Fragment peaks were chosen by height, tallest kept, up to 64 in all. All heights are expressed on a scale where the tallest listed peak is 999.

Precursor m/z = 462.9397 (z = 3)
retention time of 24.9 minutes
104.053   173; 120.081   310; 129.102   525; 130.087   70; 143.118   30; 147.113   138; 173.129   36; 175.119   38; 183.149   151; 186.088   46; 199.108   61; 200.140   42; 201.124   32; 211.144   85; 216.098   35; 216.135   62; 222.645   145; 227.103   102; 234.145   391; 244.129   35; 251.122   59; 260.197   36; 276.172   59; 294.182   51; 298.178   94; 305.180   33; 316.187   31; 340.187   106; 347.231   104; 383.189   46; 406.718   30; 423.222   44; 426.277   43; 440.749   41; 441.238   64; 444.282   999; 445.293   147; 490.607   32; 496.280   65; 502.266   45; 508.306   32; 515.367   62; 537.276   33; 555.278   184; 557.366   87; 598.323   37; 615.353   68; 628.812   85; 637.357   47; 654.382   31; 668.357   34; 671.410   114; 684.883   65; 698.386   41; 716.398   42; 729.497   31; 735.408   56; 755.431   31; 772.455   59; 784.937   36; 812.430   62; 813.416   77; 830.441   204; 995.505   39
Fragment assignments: 120.081 -> imm F; 129.102 -> y1-H2O; 130.087 -> y1-NH3; 147.113 -> y1; 173.129 -> internal IS-CO; 183.149 -> internal IP-CO; 199.108 -> internal PE-CO; 201.124 -> internal IS; 211.144 -> internal IP; 216.098 -> internal TN; 216.135 -> y2-H2O; 222.645 -> y4^2; 227.103 -> internal PE; 234.145 -> y2; 276.172 -> b2; 298.178 -> internal PIS; 340.187 -> internal PEL; 347.231 -> y3; 406.718 -> b7-H2O^2; 441.238 -> internal PELT; 444.282 -> y4; 502.266 -> b4; 555.278 -> internal PELTN; 557.366 -> y5; 598.323 -> b5-NH3; 615.353 -> b5; 654.382 -> y6-NH3; 671.410 -> y6; 698.386 -> b6-H2O; 716.398 -> b6; 755.431 -> y7-NH3; 772.455 -> y7; 812.430 -> b7-H2O; 813.416 -> b7-NH3; 830.441 -> b7
Proposed peptide: FKPELTNIPISK, probability 0.99
Calculated monoisotopic mass: 1385.7919 Da; Share of listed intensity explained: 76%; Cleavages seen: 9 of 11; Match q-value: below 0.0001; From protein: ATP/GTP-binding site motif A (P-loop):PUA domain:Queuine/other tRNA-ribosyltransferase:Uncharacterized domain 2 (MMP1595, Q6LWV9); Observed mass: 1385.797 Da

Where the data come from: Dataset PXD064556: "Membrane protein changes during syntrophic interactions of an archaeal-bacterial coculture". Species in the dataset: Nitratidesulfovibrio vulgaris str. Hildenborough and Methanococcus maripaludis S2. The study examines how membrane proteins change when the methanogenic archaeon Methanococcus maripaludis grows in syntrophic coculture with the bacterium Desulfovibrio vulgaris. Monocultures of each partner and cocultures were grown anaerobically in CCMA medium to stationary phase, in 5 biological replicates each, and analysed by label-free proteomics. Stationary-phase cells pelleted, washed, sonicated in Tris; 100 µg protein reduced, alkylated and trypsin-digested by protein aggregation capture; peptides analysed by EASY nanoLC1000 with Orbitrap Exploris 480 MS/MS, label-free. For digestion, trypsin was used. Instrument: Orbitrap Exploris 480; fragmentation: HCD.